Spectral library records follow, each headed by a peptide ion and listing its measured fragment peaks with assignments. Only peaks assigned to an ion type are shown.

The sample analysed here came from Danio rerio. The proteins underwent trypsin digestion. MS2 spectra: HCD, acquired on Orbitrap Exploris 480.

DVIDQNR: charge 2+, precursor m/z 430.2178
112.087|1 = imm. R-NH3
158.092|2 = y1-NH3
175.119|9 = y1
185.165|6 = VI-CO internal
187.108|100 = a2
201.123|3 = ID-CO internal
213.160|2 = VI internal
215.103|17 = b2
229.119|3 = ID internal
244.094|2 = DQ internal
272.139|6 = y2-NH3
289.162|3 = y2
323.168|2 = y5²⁺
399.208|2 = y3-H2O
400.195|5 = y3-NH3
417.221|34 = y3
515.220|4 = y4-NH3
532.248|60 = y4
628.302|4 = y5-NH3
645.332|90 = y5
Estimated probability: 99%

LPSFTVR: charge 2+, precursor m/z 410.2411
120.081|15 = imm. F
157.097|11 = PS-CO internal
173.129|5 = TV-CO internal
175.119|9 = y1
183.149|11 = a2
185.093|10 = PS internal
201.123|5 = TV internal
211.144|6 = b2
274.188|2 = y2
296.166|2 = y5-H2O²⁺
298.177|2 = b3
344.693|3 = y6-H2O²⁺
353.699|57 = y6²⁺
375.235|8 = y3
522.304|28 = y4
591.327|4 = y5-H2O
609.336|100 = y5
688.379|4 = y6-H2O
706.389|47 = y6
Estimated probability: 99%

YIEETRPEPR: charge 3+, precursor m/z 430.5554
136.076|100 = imm. Y
175.119|10 = y1
249.160|41 = a2
255.147|4 = y2-NH3
272.172|58 = y2
378.216|27 = y6²⁺
442.734|11 = y7²⁺
484.250|4 = ETRP internal
507.255|94 = y8²⁺
563.797|48 = y9²⁺
738.394|4 = y6-NH3
Estimated probability: 99%

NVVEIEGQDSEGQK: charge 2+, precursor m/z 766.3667
129.103|2 = y1-H2O
130.086|2 = y1-NH3
147.113|5 = y1
171.150|2 = VV-CO internal
186.089|2 = GQ internal
186.124|100 = a2
199.145|2 = VV internal
201.124|6 = VE-CO internal
214.119|81 = b2
215.140|2 = EI-CO internal
229.119|20 = VE internal
243.135|5 = EI internal
275.172|2 = y2
285.191|2 = a3
295.179|3 = b3-H2O
296.160|3 = b3-NH3
313.188|35 = b3
328.186|2 = VVE internal
332.193|14 = y3
342.204|5 = VEI internal
414.236|3 = a4
425.207|4 = b4-NH3
442.230|27 = b4
461.237|6 = y4
527.318|2 = a5
545.755|2 = y10²⁺
548.268|19 = y5
555.312|4 = b5
663.295|15 = y6
774.327|2 = y7-NH3
791.354|6 = y7
830.370|2 = y8-H2O
848.375|61 = y8
959.408|13 = y9-H2O
977.418|59 = y9
1072.497|2 = y10-H2O
1073.468|3 = y10-NH3
1090.503|47 = y10
1201.533|14 = y11-H2O
1219.546|54 = y11
1300.610|2 = y12-H2O
1301.595|2 = y12-NH3
1318.614|45 = y12
Estimated probability: 99%